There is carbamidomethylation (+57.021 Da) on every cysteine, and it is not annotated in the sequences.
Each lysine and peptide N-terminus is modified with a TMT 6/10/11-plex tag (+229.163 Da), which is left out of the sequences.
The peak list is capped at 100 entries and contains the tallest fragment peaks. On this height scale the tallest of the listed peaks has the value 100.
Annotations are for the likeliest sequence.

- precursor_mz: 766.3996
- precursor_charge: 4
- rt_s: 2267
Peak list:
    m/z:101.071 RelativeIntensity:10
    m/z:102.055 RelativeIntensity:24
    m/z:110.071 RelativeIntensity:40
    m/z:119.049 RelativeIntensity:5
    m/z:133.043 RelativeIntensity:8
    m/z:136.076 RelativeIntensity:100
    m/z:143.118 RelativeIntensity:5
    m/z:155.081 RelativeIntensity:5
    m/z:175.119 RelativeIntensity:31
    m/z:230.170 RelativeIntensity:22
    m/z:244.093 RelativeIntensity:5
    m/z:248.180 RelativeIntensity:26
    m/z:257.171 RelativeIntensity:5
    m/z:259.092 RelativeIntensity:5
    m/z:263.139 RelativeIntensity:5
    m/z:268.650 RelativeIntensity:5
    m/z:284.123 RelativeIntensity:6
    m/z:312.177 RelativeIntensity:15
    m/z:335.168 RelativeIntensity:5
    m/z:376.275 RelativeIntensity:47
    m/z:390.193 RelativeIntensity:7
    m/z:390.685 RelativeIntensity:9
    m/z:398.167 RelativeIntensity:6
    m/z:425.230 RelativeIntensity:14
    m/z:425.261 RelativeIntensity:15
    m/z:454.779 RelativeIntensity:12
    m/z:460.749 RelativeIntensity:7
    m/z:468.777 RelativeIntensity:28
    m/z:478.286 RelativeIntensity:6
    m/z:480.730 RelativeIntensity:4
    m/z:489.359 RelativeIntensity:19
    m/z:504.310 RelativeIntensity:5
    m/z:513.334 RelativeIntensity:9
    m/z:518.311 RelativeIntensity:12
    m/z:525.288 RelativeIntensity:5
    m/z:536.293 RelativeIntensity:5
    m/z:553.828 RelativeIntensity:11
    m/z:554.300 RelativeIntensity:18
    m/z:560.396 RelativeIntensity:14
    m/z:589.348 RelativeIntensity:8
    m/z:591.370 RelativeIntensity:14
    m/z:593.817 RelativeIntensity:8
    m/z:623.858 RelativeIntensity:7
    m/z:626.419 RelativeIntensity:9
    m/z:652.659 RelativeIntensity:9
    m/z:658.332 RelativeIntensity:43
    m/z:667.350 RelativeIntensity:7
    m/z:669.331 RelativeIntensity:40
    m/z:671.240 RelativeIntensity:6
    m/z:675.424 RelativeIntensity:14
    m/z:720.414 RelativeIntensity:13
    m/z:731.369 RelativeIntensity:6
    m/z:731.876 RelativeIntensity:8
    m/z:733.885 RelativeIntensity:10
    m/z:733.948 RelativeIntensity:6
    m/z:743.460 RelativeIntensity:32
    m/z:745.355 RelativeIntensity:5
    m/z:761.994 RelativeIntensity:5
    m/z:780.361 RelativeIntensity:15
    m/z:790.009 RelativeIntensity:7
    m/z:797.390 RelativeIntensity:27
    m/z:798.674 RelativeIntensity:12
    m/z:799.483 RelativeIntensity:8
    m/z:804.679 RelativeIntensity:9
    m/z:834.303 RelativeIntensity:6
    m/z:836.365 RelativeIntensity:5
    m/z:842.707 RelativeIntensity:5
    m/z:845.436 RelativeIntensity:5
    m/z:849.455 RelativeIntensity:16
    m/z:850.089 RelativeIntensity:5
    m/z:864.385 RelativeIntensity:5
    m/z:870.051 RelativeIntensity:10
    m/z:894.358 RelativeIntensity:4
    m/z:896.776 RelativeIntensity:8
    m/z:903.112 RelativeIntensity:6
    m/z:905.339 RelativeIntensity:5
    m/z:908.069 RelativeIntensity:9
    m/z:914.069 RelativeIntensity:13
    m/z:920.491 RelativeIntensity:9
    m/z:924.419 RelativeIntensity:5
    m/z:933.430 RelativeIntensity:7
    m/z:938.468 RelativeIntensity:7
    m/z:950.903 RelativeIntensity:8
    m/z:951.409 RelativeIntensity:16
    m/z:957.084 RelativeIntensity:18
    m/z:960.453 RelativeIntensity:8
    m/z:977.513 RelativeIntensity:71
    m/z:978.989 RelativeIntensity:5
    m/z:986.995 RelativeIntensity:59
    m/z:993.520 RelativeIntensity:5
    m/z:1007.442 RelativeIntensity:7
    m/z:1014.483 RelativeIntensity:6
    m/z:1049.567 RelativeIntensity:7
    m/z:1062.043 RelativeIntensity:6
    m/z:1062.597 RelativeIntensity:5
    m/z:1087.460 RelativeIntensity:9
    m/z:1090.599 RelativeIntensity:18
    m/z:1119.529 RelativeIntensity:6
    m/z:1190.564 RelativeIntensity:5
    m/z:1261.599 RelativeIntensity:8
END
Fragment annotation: y1 +K = 376.275, y2 +H = 513.334, y2^2 = 257.171, y3 +L = 626.419, y7 = 1049.567, y7^2 = 525.288, y8^2 +H = 593.817, y9^2 +F = 667.350, y10^2 +E = 731.876, y12^2 +NL = 845.436, y14^2 +GE = 938.468, y15^2 +P = 986.995, y15^3 = 658.332, b2 +TF = 478.286, b3 +I = 591.370, b4 +E = 720.414, b5 +E = 849.455, b6 +A = 920.491, b7 +G = 977.513, b8 +I = 1090.599, a8 = 1062.597, int PGE = 284.123, int PGEN = 398.167, imm(E) = 102.055, imm(H) = 110.071, intact tag = 230.170
Sequence: TFIEEAGIPGENLEFHGHNDLHK, 0.99
Modified residues: only the fixed ones
Error: +1.0 ppm
Cleavages seen: 16 of 22
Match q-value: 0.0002

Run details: The origin of the sample is Oceanidesulfovibrio marinus. The digesting enzyme was trypsin. MS/MS on Q Exactive Plus, fragmentation by HCD.